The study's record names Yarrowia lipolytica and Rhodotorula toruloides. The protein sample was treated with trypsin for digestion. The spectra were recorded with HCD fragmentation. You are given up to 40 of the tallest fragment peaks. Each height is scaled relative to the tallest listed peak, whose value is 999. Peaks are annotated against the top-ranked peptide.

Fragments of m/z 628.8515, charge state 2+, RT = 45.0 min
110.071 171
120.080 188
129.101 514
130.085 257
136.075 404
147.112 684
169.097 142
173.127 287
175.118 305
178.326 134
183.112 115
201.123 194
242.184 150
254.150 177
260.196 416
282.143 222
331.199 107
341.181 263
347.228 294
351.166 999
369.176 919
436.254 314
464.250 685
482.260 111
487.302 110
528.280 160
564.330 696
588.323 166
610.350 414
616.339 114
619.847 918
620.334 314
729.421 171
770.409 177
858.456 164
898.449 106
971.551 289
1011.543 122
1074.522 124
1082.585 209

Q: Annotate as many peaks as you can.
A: 175.118 is y1+ +R, 487.302 is y4+ +QLA, 616.339 is y5+ +E, 729.421 is y6+ +I, 858.456 is y7+ +E, 971.551 is y8+ +I, 564.330 is y9++ +R, 528.280 is b4+, 770.409 is b6+ +IE, 898.449 is b7+ +Q, 1011.543 is b8+ +L, 1082.585 is b9+ +A, 619.847 is precursor-H2O++, 620.334 is precursor-NH3++

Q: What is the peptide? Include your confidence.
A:
1. ERIEIEQLAR - 0.99

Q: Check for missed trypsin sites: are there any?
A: It contains 1, located after R2.